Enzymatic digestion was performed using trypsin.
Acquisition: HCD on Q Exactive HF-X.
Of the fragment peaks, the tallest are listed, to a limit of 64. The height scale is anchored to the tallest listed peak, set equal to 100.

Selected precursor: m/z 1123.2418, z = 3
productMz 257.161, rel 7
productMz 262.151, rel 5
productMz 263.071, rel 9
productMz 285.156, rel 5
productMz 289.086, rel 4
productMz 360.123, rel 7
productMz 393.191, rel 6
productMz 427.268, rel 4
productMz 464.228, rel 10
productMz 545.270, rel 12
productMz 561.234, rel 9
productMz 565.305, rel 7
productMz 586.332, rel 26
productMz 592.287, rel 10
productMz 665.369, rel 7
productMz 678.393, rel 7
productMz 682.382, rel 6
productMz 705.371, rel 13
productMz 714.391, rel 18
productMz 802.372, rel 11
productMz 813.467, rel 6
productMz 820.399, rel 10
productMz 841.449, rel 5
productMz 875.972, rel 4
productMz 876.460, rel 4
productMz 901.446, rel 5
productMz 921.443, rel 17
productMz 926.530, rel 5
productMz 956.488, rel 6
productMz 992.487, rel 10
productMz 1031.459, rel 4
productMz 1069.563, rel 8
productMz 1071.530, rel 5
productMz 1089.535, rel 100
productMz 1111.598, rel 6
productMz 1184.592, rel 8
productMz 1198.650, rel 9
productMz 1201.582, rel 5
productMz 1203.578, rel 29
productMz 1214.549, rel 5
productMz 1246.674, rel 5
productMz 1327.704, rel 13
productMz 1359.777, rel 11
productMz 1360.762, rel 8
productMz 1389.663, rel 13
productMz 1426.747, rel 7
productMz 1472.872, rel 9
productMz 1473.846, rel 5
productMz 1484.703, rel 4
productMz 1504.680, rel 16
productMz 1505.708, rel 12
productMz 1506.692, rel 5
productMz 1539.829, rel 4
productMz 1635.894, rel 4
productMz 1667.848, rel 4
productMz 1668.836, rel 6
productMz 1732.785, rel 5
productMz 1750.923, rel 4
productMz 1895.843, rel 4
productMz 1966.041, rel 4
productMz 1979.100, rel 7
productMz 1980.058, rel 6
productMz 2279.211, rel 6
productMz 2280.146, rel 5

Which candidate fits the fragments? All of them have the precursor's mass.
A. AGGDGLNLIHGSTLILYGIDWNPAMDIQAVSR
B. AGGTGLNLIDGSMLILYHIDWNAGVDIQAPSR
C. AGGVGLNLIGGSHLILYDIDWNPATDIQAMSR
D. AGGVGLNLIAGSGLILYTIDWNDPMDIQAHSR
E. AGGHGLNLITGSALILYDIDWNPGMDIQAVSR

Option C. Totals of matched b and y ions: 2 for A, 2 for B, 23 for C, 3 for D and 1 for E.

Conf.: 0.99
Peak assignments: 262.15 y2, 393.19 y3, 464.23 y4, 592.29 y5, 705.37 y6, 820.40 y7, 921.44 y8, 992.49 y9, 1089.54 y10, 545.27 y10++, 1203.58 y11, 1389.66 y12, 1504.68 y13, 1732.79 y15, 1895.84 y16, 285.16 b4, 682.38 b8, 1246.67 b14, 1359.78 b15, 1472.87 b16, 1750.92 b18, 875.97 b18++, 2279.21 b22, 1071.53 y10-H2O, 665.37 b8-NH3, 257.16 a4